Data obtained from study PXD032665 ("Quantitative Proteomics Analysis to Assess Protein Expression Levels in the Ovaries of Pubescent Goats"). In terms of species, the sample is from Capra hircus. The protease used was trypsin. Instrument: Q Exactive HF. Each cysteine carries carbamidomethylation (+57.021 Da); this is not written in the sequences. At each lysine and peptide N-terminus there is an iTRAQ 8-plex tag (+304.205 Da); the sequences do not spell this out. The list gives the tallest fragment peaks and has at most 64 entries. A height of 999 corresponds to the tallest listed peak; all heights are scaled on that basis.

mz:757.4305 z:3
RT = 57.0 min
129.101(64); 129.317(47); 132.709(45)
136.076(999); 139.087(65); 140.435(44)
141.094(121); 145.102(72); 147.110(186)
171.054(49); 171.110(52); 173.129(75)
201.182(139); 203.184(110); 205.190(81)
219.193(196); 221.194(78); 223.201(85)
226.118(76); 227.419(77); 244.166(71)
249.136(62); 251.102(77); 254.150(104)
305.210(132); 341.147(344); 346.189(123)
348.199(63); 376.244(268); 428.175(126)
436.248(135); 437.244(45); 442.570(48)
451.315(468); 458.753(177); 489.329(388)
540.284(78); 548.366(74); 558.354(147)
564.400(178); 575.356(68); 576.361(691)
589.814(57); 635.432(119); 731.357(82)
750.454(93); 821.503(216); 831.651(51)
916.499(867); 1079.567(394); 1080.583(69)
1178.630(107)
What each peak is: y1 +K = 451.315, y2 +L = 564.400, y3 +A = 635.432, y4 +D = 750.454, y5 +A = 821.503, b1 +A = 376.244, b2 +L = 489.329, b3 +S = 576.361, b6 +PQD = 916.499, b7 +Y = 1079.567, b8 +V = 1178.630, b3-H2O = 558.354, a3 = 548.366, internal VA = 171.110, internal PQ = 226.118, internal SPQD = 428.175, Imm-Y = 136.076, intact tag = 305.210
Match: ALSPQDYVATVADALK (high)
Intensity explained: 63%; Protein's organism: Capra hircus